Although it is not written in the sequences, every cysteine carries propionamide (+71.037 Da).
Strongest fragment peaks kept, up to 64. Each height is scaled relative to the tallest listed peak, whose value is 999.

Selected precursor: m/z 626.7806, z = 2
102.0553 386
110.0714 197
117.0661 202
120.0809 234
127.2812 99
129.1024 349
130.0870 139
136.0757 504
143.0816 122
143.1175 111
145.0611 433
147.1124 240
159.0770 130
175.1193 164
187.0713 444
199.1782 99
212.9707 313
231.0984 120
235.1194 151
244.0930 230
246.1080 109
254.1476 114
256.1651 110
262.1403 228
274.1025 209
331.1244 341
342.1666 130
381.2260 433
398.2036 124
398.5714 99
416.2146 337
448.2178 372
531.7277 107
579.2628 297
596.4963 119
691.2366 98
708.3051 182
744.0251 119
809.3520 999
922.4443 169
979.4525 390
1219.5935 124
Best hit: SGEGITEMWDK (99%)
Mods: none
Calculated monoisotopic mass: 1251.5442 Da
Precursor error: +2.0 ppm
Matched intensity: 60%
Cleavages seen: 9 of 10
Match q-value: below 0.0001
Protein match: MMAA protein (MMAA, A6QQI8)
Protein positions: 333-343
Observed mass: 1251.547 Da
Order not fixed by the main ion series: S1-G2
What each peak is: [(102.06, "imm(E)"), (117.07, "a2"), (129.10, "y1-H2O"), (130.09, "y1-NH3"), (145.06, "b2"), (147.11, "y1"), (159.08, "GE-CO internal"), (187.07, "GE internal"), (231.10, "TE internal"), (244.09, "GEG internal"), (246.11, "a3"), (262.14, "y2"), (274.10, "b3"), (331.12, "b4"), (448.22, "y3"), (579.26, "y4"), (708.31, "y5"), (809.35, "y6"), (922.44, "y7"), (979.45, "y8")]

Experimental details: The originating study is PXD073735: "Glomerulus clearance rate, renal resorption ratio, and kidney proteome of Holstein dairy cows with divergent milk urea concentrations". Sampled organism(s): Bos taurus. Recorded for this sample: strain: German Holstein; material: kidney cortex and medulla; medium: total mixed ration, 15% crude protein. Enzymatic digestion was performed using trypsin. Instrument | Q Exactive HF.